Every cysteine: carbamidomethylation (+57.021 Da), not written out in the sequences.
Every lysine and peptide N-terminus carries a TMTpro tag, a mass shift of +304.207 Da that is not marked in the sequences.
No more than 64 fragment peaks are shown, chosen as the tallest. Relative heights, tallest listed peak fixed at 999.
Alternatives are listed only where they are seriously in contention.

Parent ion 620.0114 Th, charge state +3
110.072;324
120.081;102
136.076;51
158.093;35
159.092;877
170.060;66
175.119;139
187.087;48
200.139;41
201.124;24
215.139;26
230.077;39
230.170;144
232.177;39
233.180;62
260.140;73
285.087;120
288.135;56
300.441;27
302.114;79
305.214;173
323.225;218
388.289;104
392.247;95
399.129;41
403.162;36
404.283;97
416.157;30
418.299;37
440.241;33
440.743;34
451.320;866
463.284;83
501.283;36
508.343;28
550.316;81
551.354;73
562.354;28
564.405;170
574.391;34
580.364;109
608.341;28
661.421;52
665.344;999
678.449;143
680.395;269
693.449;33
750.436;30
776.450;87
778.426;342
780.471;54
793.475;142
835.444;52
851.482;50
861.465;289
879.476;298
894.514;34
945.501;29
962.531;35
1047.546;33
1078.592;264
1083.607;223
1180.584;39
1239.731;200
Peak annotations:
451.320 y1
564.405 y2
678.449 y3
793.475 y4
392.247 b1
463.284 b2
550.316 b3
665.344 b4
778.426 b5
879.476 b6
1180.584 b8
661.421 y3-NH3
776.450 y4-NH3
962.531 y5-NH3
861.465 b6-H2O
1047.546 b7-H2O
750.436 a5
851.482 a6
215.139 internal-LT
230.077 internal-DN
260.140 internal-TW-CO
288.135 internal-TW
302.114 internal-WD
403.162 internal-TWD
416.157 internal-WDN
159.092 imm. W
305.214 whole tag
Peptide matches:
  SASDLTWDNLK (0.99)
Elemental formula: C70[13C]14H134N16[15N]4O26
Calculated mass: 1857.0129 Da
Mass error: -0.3 ppm
From protein: Serotransferrin (TF, P02787)
Location: 454-464
Neutral mass: 1857.012 Da

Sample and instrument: Taxon: Homo sapiens. The digestion used trypsin. The experiment used Q Exactive HF-X as its mass spectrometer. The peak lists were processed by MaxQuant, which moves fragments of known charge to their 1+ m/z.